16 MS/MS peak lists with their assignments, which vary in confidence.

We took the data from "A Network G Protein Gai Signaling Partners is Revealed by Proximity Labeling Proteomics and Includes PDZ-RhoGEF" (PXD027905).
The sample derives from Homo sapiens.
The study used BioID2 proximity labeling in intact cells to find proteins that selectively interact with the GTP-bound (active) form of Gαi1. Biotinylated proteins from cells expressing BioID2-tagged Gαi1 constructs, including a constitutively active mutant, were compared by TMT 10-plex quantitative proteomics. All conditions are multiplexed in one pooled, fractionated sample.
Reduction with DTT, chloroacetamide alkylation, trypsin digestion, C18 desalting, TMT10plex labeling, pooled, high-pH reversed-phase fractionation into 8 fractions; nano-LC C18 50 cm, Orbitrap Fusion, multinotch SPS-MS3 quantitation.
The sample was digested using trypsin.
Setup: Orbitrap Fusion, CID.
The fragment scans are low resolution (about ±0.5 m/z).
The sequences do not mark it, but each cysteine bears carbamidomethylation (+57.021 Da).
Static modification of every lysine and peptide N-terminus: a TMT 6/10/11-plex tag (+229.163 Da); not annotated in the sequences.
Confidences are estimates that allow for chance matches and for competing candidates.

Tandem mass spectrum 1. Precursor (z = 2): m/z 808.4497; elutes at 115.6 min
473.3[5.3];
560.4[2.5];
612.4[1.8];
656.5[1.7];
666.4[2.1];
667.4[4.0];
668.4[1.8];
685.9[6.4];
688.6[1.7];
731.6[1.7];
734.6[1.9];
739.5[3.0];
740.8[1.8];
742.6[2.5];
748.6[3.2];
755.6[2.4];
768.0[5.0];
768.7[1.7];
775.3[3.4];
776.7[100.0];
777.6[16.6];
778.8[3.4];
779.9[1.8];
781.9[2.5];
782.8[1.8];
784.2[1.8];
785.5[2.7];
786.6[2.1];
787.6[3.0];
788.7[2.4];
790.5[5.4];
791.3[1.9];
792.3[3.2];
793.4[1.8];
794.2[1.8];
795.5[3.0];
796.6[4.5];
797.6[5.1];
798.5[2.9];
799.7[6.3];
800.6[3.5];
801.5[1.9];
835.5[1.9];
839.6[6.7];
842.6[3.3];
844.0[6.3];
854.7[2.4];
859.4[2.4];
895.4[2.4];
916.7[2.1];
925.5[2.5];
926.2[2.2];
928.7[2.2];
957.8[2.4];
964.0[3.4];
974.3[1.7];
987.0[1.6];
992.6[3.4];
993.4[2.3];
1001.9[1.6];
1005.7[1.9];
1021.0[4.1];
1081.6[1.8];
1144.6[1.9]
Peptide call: LQM(ox)YFQSPK (very likely)
Precursor error: +0.2 ppm
Matched intensity: 3%
Observed mass: 1614.885 Da
Fragment matches:
y2 473.3
y3 560.4
b5 928.7

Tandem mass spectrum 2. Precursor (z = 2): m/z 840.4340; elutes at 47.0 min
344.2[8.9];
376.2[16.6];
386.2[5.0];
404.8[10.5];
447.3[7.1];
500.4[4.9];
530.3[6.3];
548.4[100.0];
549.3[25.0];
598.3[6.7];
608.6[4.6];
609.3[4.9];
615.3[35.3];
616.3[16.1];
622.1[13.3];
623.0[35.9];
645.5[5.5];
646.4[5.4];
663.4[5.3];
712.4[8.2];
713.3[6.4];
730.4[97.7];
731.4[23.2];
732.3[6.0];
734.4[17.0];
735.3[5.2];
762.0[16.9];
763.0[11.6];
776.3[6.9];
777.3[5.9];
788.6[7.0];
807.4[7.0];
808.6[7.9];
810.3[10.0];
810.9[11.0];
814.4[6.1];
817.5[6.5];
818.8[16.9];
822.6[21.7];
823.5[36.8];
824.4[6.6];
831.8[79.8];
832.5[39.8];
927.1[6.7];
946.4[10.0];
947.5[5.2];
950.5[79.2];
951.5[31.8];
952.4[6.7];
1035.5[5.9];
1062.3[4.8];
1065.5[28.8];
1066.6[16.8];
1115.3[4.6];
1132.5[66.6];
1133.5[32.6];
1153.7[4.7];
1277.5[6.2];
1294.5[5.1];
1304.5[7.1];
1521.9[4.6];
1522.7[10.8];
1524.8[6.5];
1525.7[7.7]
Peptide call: RNDDSEADTAK (near certain)
Precursor error: +0.4 ppm
Matched intensity: 67%
Observed mass: 1678.853 Da
Fragment matches:
y1 376.2
b1 386.2
y2 447.3
b2 500.4
y3-H2O 530.3
y3 548.4
y3 M+1 549.3
b3-NH3 598.3
b3 615.3
b3 M+1 616.3
y4-H2O 645.5
y4 663.4
b4-H2O 712.4
b4 730.4
b4 M+1 731.4
y5 734.4
y5 M+1 735.3
b5 817.5
precursor-H2O++ 831.8
b6 946.4
b6 M+1 947.5
y7 950.5
y7 M+1 951.5
y8 1065.5
y8 M+1 1066.6
b8 1132.5
b8 M+1 1133.5
y10-NH3 1277.5
y10 1294.5
b10 1304.5

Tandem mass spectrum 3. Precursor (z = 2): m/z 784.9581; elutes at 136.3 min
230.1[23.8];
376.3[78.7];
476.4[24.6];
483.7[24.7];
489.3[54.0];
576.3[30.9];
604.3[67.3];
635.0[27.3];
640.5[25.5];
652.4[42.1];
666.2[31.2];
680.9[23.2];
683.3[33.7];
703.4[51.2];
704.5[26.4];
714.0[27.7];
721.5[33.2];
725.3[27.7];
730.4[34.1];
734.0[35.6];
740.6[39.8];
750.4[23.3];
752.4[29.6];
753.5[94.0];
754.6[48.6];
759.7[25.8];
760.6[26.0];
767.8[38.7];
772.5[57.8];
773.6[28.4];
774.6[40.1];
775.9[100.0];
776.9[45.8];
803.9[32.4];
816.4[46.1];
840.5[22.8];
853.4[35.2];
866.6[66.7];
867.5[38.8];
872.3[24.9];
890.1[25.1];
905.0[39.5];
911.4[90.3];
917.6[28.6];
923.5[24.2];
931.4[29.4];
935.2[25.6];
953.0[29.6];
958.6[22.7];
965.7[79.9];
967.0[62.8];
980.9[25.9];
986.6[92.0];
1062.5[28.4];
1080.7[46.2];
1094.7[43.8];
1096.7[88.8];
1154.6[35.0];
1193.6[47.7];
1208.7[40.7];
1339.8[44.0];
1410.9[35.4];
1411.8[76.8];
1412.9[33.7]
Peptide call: MNEVLTYIK (near certain)
Precursor error: -2.1 ppm
Matched intensity: 40%
Observed mass: 1567.902 Da
Fragment matches:
y1 376.3
y6++ 483.7
y2 489.3
a3 576.3
b3 604.3
y3 652.4
b4 703.4
b4 M+1 704.5
y4 753.5
y4 M+1 754.6
precursor-H2O++ 775.9
b5 816.4
y5 866.6
y5 M+1 867.5
b6 917.6
y6 965.7
b7-H2O 1062.5
b7 1080.7
y7 1094.7
b8 1193.6
y8 1208.7

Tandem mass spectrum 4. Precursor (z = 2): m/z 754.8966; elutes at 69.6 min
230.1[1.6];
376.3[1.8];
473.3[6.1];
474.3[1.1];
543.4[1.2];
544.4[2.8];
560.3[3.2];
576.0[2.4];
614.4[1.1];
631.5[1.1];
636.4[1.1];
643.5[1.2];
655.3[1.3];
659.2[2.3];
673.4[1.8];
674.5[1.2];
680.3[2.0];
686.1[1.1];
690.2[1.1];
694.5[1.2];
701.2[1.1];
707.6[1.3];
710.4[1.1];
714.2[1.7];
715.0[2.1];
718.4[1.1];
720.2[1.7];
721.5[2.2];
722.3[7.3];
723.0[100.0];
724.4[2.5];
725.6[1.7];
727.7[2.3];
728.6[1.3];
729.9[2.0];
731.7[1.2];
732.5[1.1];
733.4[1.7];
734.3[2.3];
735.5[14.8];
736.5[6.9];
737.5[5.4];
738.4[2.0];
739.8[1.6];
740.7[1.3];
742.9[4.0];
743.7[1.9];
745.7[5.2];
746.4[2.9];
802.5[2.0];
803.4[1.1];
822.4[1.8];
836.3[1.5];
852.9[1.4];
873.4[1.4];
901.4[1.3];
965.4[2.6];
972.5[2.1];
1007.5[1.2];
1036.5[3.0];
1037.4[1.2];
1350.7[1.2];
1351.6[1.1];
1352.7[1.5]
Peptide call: M(ox)MQAEEAPK (likely) or MM(ox)QAEEAPK (long shot)
Same sequence; the site is what is uncertain.
Observed mass: 1507.779 Da
Fragment matches, taking the likeliest candidate:
y2 473.3
y2 M+1 474.3
y3 544.4
b6 965.4
b7 1036.5
b7 M+1 1037.4

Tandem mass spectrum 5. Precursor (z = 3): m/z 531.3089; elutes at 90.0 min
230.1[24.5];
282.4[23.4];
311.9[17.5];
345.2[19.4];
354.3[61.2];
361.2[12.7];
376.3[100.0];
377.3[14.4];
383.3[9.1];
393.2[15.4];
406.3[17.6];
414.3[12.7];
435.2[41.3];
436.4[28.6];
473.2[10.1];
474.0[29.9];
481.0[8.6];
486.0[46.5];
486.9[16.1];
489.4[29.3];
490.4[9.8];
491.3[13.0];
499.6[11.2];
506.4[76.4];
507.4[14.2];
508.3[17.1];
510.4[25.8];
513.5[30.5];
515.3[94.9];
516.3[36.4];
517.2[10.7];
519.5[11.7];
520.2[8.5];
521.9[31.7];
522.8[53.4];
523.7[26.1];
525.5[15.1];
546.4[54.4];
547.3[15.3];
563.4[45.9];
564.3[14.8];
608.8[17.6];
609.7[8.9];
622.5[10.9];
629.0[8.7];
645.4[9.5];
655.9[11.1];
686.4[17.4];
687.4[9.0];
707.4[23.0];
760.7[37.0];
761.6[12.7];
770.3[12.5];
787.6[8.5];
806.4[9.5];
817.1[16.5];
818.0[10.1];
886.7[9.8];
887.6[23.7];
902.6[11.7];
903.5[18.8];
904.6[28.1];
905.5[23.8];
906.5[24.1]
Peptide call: TISNPEVVM(ox)K (very likely)
Precursor error: -0.5 ppm
Matched intensity: 15%
Observed mass: 1590.905 Da
Fragment matches:
y3++ 311.9
y1 376.3
y1 M+1 377.3
b7++ 486.0
precursor-H2O+++ 525.5
b9++ 608.8
y3 or y9-H2O++ 622.5
b4 645.4

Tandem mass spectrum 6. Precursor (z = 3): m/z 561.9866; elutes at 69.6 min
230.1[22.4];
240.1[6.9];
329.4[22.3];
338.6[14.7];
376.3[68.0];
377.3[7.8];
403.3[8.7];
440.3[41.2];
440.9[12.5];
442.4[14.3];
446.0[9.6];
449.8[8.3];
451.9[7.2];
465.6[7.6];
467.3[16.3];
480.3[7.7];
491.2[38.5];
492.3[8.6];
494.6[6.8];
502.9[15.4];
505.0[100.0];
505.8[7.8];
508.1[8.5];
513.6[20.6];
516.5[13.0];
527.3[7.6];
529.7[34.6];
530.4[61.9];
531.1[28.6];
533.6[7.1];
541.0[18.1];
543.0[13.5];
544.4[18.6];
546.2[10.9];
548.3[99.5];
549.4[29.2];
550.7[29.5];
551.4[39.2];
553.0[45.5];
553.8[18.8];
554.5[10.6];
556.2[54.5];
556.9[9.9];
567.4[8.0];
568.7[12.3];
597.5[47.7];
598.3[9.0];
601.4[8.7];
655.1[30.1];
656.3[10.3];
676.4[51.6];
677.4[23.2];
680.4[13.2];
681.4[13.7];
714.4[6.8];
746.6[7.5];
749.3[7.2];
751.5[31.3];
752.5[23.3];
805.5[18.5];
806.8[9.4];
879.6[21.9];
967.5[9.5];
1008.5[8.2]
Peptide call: HLSIAQEQGDK (near certain)
Precursor error: +1.3 ppm
Matched intensity: 51%
Observed mass: 1682.938 Da
Fragment matches:
y1 376.3
y1 M+1 377.3
y5++ 403.3
b6++ 440.3
y6++ 467.3
b2 480.3
y2 491.2
y2 M+1 492.3
y7++ 502.9
b7++ 505.0
y3 548.3
precursor-H2O+++ 556.2
b3 567.4
b9++ 597.5
b10++ 655.1
y4 676.4
y4 M+1 677.4
b4 680.4
b5 751.5
y5 805.5
b6 879.6
b7 1008.5

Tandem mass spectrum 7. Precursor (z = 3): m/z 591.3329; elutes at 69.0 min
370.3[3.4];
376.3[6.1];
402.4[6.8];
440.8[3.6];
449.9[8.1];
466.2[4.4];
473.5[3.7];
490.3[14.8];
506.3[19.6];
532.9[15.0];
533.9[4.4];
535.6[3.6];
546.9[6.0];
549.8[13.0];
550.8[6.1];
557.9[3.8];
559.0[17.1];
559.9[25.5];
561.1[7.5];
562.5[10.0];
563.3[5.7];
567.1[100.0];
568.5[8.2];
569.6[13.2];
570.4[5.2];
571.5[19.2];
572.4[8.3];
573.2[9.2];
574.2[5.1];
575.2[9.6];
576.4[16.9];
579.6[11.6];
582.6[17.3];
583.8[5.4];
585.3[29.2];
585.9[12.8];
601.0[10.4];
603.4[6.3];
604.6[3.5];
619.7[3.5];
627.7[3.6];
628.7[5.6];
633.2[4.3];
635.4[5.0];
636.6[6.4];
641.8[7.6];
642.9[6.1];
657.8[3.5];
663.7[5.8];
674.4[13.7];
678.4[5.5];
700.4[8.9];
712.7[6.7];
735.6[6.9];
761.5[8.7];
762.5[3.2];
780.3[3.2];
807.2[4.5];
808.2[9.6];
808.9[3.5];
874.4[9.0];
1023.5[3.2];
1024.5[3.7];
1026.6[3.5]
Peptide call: NYQPAAHSALNK (near certain)
Precursor error: -0.8 ppm
Matched intensity: 28%
Observed mass: 1770.977 Da
Fragment matches:
y1 376.3
y6++ 449.9
y2 490.3
b7++ 506.3
b8++ 549.8
y9++ 569.6
b9-H2O++ 576.4
b9++ or y3-H2O 585.3
y3 603.4
b3 635.4
b10++ 641.8
y4 674.4
y5 761.5
y5 M+1 762.5
b6 874.4

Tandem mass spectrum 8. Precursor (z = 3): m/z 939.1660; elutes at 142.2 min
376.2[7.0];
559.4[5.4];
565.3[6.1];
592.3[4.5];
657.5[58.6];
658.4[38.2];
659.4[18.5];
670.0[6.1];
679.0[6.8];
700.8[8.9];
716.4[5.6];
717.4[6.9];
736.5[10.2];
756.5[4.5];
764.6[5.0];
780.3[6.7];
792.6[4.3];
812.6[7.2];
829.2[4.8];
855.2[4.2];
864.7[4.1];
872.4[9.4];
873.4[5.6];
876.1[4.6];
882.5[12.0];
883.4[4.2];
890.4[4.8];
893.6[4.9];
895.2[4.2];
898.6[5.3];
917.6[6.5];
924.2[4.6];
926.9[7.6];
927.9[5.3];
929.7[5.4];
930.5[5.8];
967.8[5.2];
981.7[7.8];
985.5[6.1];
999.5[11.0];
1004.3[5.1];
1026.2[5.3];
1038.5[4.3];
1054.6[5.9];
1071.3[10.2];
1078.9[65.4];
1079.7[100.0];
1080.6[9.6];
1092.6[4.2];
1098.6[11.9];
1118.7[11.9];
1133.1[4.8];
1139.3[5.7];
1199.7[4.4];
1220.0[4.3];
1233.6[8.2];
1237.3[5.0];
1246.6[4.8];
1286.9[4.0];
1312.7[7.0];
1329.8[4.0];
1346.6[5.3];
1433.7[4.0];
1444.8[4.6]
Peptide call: LVGEALLESNTIIDHVYCSPSLR (very likely)
Precursor error: -1.0 ppm
Matched intensity: 16%
Observed mass: 2814.476 Da
Fragment matches:
y5 559.4
b11-H2O++ 670.0
b11++ 679.0
y18-H2O+++ or y18-NH3+++ 700.8
b6 812.6
y15-H2O++ 872.4
y7 882.5
y7 M+1 883.4
b16++ 967.8
y8 981.7
b8 1054.6
y9 1118.7
y10 1233.6
y22++ 1237.3

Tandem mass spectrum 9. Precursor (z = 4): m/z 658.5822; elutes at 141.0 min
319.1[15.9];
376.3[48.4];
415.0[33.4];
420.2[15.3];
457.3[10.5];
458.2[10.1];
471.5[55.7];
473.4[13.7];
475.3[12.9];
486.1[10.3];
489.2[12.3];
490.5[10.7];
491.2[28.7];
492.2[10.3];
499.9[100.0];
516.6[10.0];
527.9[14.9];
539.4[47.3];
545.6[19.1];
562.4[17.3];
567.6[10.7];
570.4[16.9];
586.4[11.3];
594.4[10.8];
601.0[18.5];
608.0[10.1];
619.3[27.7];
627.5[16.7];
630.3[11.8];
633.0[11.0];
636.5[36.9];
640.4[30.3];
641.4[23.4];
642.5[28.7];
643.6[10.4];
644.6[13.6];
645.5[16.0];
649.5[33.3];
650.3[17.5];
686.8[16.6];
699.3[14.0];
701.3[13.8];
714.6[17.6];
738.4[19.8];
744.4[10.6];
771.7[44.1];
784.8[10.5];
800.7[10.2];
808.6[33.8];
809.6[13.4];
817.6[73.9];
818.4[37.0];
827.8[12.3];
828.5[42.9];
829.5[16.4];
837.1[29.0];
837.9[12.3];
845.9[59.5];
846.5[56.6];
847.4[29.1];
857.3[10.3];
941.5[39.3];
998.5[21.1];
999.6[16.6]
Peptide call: AGVLEELGPWGDSLEETGAATGSR (very likely)
Precursor error: -1.1 ppm
Matched intensity: 26%
Observed mass: 2630.300 Da
Fragment matches:
y3 319.1
y4 420.2
b3 457.3
y5 491.2
y5 M+1 492.2
y6 562.4
b4 570.4
y7 619.3
b5 699.3
y16++ 817.6
b6 828.5
b6 M+1 829.5
y17++ 845.9
b7 941.5

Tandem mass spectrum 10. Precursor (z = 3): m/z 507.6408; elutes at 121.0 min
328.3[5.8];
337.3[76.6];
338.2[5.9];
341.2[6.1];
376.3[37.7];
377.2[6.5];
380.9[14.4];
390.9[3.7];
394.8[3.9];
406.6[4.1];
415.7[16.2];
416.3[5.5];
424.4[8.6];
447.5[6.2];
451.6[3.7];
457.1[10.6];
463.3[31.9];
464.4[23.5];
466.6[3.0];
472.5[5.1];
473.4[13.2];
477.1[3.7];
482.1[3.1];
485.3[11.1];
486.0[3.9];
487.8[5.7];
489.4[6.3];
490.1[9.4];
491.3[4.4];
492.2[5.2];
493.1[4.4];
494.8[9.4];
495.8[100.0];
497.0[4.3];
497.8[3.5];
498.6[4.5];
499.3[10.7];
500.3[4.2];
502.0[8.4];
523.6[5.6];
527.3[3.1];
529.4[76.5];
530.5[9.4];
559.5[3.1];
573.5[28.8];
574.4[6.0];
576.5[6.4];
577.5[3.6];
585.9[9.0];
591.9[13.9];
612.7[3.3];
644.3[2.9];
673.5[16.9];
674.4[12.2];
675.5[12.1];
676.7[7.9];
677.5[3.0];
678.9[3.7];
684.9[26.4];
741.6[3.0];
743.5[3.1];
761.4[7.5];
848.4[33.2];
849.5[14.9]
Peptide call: SFPLSSPISK (near certain)
Precursor error: -0.7 ppm
Matched intensity: 46%
Observed mass: 1519.901 Da
Fragment matches:
y4++ 337.3
y1 376.3
y1 M+1 377.2
y5++ 380.9
y6++ 424.4
y2 463.3
b7++ 473.4
precursor-H2O+++ 502.0
y8++ 529.4
b9++ 573.5
y4 673.5
b5 761.4
b6 848.4
b6 M+1 849.5

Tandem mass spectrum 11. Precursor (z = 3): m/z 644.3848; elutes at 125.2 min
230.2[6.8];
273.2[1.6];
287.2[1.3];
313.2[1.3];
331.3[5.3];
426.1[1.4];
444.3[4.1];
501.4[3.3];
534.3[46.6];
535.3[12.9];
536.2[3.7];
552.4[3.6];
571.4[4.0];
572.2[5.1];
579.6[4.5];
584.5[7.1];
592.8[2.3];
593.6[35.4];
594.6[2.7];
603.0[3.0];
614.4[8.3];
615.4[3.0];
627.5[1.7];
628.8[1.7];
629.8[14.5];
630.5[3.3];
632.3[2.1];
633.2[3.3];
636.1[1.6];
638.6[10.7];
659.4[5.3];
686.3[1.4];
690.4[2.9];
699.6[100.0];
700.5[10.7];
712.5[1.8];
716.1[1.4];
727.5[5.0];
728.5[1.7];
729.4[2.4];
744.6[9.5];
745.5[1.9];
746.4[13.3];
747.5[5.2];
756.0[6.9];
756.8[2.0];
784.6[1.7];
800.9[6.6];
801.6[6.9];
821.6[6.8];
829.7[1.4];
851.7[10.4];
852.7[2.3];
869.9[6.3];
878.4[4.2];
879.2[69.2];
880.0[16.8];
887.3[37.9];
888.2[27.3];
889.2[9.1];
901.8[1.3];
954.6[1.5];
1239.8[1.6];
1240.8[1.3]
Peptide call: TIGILTKPDLMDR (near certain)
Precursor error: -0.1 ppm
Matched intensity: 64%
Observed mass: 1930.133 Da
Fragment matches:
b1 331.3
b2 444.3
b3 501.4
y4 534.3
y4 M+1 535.3
y7++ 552.4
b7-H2O++ 584.5
b7++ 593.6
y8++ 603.0
b4 614.4
b4 M+1 615.4
y5-NH3 632.3
precursor-H2O+++ 638.6
y9++ 659.4
b9-H2O++ 690.4
b9++ 699.6
b5 727.5
b5 M+1 728.5
y6-NH3 729.4
y11++ 744.6
y6 746.4
y6 M+1 747.5
b10++ 756.0
y12++ 800.9
b11++ 821.6
b12++ 879.2

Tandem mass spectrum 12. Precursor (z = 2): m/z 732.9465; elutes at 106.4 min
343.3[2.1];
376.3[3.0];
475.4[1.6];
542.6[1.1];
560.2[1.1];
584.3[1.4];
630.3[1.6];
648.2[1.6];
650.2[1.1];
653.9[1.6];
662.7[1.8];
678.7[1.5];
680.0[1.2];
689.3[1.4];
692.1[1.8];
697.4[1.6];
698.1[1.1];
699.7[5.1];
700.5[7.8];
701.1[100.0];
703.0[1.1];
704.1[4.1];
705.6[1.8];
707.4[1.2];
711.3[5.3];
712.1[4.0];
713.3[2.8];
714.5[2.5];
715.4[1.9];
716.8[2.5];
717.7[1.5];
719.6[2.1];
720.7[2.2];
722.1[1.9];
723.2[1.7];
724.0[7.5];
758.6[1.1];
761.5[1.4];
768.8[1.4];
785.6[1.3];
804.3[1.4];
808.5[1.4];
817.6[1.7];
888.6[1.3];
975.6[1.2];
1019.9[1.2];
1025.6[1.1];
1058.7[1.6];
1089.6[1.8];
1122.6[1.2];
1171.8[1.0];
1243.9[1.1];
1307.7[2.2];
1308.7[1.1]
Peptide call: LM(ox)SALTQVK (very likely)
Precursor error: -0.2 ppm
Matched intensity: 6%
Observed mass: 1463.878 Da
Fragment matches:
b1 343.3
y1 376.3
precursor-H2O++ 724.0

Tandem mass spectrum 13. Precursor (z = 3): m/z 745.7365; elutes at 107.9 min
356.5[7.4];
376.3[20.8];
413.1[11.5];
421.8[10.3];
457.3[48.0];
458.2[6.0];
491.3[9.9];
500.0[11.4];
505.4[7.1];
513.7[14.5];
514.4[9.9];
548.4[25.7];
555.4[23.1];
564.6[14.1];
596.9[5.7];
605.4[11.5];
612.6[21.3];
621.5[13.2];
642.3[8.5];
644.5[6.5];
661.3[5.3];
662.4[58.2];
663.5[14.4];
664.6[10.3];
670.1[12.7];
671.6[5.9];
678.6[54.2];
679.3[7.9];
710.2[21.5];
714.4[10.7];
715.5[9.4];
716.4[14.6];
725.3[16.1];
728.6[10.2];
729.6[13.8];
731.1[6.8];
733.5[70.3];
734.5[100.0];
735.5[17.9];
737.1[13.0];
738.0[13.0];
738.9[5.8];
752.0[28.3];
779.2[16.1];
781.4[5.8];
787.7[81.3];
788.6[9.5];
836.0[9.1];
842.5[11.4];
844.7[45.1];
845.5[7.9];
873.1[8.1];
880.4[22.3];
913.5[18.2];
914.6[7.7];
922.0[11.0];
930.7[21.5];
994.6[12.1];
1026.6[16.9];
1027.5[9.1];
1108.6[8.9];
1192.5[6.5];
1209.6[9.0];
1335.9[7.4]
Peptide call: FQHSLAITNNFANGDK (near certain)
Precursor error: +1.2 ppm
Matched intensity: 62%
Observed mass: 2234.188 Da
Fragment matches:
y1 376.3
b5++ 421.8
b6++ 457.3
y2 491.3
b2 505.4
y3 548.4
b8++ 564.6
y9++ 605.4
b9-H2O++ 612.6
b9++ 621.5
b3 642.3
y4-H2O 644.5
y4 662.4
y4 M+1 663.5
b10++ 678.6
y5-NH3 716.4
y5 733.5
b11++ 752.0
b12++ 787.7
b5 842.5
b13++ 844.7
b14++ 873.1
y6 880.4
b6 913.5
b6 M+1 914.6
b15++ 930.7
y7 994.6
b7 1026.6
b7 M+1 1027.5
y8 1108.6
y9-NH3 1192.5
y9 1209.6

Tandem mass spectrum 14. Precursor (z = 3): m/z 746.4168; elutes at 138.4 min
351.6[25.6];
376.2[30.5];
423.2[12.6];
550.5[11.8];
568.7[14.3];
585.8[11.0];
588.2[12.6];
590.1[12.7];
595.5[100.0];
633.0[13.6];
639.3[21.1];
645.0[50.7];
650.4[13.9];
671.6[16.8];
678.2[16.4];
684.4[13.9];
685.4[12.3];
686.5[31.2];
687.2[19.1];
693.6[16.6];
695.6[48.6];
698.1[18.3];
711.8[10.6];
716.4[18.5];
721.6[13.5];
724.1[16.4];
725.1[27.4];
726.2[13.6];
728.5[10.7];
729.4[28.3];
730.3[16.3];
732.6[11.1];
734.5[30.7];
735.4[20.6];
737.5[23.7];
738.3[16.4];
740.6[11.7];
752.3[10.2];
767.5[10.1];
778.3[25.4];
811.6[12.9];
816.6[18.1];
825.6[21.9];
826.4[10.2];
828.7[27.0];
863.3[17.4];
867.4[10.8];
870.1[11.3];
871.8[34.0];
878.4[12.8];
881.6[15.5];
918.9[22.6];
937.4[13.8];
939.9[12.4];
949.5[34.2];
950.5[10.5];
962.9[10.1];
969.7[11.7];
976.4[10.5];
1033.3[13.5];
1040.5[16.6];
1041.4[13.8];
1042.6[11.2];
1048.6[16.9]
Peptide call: KDVLCDVTIFVEGQR (near certain)
Precursor error: -0.3 ppm
Matched intensity: 30%
Observed mass: 2236.229 Da
Fragment matches:
y5 588.2
b6++ 595.5
b7++ 645.0
b2-H2O 684.4
b8-H2O++ 686.5
b8++ 695.6
precursor-H2O+++ 740.6
b9++ 752.3
b10++ 825.6
y8 949.5
y8 M+1 950.5
y9 1048.6

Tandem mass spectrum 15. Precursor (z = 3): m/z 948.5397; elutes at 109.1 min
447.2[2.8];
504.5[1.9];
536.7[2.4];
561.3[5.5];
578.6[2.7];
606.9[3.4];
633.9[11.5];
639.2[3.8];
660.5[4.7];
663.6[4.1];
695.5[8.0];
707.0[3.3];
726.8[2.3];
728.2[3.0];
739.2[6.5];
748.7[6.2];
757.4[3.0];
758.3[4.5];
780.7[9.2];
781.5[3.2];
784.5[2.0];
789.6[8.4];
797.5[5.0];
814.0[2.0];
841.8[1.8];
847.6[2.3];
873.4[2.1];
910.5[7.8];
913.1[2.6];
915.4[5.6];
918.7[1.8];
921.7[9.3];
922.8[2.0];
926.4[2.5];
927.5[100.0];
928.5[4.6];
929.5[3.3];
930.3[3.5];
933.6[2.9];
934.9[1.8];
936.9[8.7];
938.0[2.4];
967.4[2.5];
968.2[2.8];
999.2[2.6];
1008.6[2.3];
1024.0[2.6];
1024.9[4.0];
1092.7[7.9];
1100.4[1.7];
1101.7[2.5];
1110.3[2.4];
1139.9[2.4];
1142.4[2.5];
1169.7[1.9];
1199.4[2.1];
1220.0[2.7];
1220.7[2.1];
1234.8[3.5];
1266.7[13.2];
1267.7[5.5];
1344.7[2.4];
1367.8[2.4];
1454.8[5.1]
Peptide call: M(ox)KLPQFGISTPGSDLHVNAK (near certain)
Precursor error: -0.4 ppm
Matched intensity: 59%
Observed mass: 2842.597 Da
Fragment matches:
y2 447.2
y3 561.3
y10++ 633.9
y4 660.5
b10-H2O++ 780.7
y13++ 784.5
b10++ 789.6
y5 797.5
b3 847.6
y6 910.5
b4-NH3 927.5
b4-NH3 M+1 928.5
y17++ 999.2
y7-NH3 1008.6
b16++ 1092.7
y9 1169.7
b18++ 1199.4
y10 1266.7
y10 M+1 1267.7
y11 1367.8
y12 1454.8

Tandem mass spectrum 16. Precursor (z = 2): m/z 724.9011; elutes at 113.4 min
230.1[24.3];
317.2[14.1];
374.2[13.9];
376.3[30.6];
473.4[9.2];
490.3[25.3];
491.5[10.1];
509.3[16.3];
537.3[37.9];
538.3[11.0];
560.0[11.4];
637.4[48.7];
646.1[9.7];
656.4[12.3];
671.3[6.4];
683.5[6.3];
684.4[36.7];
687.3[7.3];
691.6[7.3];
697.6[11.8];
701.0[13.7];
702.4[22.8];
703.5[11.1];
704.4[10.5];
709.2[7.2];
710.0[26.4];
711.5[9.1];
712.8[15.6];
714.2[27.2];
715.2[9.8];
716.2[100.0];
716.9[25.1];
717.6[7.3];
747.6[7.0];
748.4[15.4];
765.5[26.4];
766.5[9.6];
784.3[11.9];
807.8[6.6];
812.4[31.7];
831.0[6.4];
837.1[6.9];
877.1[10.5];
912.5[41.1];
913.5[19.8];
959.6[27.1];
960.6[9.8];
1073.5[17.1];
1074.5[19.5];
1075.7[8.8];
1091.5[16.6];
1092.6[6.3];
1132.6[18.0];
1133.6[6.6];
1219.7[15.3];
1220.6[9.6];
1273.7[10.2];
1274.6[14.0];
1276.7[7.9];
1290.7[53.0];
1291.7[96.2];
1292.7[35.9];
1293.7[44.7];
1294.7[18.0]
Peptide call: SGYFQFNK (near certain)
Precursor error: +0.8 ppm
Matched intensity: 45%
Observed mass: 1447.788 Da
Fragment matches:
b1 317.2
b2 374.2
y1 376.3
y2-NH3 473.4
y2 490.3
a3 509.3
b3 537.3
b3 M+1 538.3
y3 637.4
a4 656.4
b4 684.4
precursor-H2O++ 716.2
y4-H2O 747.6
y4 765.5
y4 M+1 766.5
b5 812.4
y5 912.5
y5 M+1 913.5
b6 959.6
b6 M+1 960.6
b7 1073.5
y7 1132.6
y7 M+1 1133.6